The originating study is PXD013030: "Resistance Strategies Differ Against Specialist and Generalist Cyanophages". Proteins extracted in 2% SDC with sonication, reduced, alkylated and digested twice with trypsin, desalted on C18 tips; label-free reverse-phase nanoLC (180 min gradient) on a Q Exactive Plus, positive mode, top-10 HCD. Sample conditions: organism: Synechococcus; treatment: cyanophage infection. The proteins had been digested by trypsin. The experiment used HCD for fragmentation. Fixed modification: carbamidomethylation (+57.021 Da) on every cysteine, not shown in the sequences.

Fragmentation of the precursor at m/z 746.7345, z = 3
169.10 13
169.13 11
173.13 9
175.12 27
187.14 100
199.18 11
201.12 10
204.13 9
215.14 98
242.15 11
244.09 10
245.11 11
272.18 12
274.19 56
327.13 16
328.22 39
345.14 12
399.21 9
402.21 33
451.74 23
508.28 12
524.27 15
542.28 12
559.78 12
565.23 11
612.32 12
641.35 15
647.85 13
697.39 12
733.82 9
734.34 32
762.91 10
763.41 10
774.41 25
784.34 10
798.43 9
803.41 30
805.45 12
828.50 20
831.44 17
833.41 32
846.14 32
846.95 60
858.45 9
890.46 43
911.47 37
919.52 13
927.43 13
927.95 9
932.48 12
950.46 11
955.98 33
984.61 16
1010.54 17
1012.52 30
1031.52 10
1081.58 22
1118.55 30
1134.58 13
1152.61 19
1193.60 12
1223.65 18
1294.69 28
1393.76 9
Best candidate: TLLMSPAMVAAAAVHGQVTDVR - very likely
Elemental formula: C96H164N28O29S2 | Calculated mass: 2237.1660 Da | Measured neutral mass: 2237.182 Da | Stretches of unproven order: T1-L2, G16-D20
Annotation: 187.14 = a2 | 215.14 = b2 | 846.95 = y17 2+ | 274.19 = y2 | 890.46 = y18 2+ | 328.22 = b3 | 911.47 = y8 | 955.98 = y19 2+ | 1012.52 = y20 2+ | 1294.69 = y13 | 175.12 = y1 | 774.41 = y7 | 1081.58 = y10 | 1152.61 = y11 | 1223.65 = y12 | 1010.54 = y9 | 647.85 = y13 2+ | 169.10 = internal PA | 697.39 = y14 2+ | 242.15 = internal VAA | 763.41 = y15 2+ M+1 | 201.12 = internal VT | 762.91 = y15 2+ | 173.13 = internal VT-CO | 798.43 = y16 2+ | 399.21 = internal PAMV | 1393.76 = y14